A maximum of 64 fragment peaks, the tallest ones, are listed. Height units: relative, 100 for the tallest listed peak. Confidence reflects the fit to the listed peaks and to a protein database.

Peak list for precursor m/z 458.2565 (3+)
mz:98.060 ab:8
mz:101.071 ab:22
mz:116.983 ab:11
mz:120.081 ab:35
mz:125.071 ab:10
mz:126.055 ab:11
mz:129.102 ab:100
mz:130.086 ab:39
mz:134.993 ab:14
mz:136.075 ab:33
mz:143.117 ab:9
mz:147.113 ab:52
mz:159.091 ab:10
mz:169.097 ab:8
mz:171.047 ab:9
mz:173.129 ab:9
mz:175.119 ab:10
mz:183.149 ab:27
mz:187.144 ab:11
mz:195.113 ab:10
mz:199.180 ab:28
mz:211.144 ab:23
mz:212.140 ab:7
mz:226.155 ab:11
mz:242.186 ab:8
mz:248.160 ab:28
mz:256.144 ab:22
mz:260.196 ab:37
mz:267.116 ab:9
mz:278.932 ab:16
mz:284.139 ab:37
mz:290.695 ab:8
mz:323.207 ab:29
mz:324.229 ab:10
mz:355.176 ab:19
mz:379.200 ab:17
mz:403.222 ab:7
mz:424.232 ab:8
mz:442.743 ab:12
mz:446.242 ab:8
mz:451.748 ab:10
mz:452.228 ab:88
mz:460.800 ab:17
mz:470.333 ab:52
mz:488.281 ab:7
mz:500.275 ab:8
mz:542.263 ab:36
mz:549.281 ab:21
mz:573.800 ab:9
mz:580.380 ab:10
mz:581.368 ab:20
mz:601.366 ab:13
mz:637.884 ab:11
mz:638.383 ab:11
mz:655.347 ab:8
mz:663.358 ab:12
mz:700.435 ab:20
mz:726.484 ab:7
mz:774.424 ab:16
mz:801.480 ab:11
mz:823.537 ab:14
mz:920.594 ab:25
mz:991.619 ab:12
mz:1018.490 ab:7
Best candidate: LIKEFSIYMTK (almost certain)
Modifications: none; Chemical formula: C65H105N13O17S; Monoisotopic mass: 1371.7472 Da; Error: +0.3 ppm; Intensity explained: 32%; Protein match: Aspartate aminotransferase, mitochondrial (GOT2, P00505); Taxon: Homo sapiens; Neutral mass: 1371.748 Da; Stretches of unproven order: E4-S6
Ions assigned:
129.102: y1-H2O
147.113: y1
130.086: y1-NH3
542.263: y4
120.081: imm(F)
136.075: imm(Y)
248.160: y2
199.180: a2
379.200: y3
573.800: y9 2+
655.347: y5
1018.490: y8
Likely co-fragmented peptide: ITVLEALR, charge 2, m/z 457.79; its peaks: y1 175.119, y4 488.281, y5 601.366, y6 700.435, y7 801.480

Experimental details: Organisms in this study: Homo sapiens and Mus musculus. Peptides were generated by digestion with trypsin. Data acquired on Q Exactive.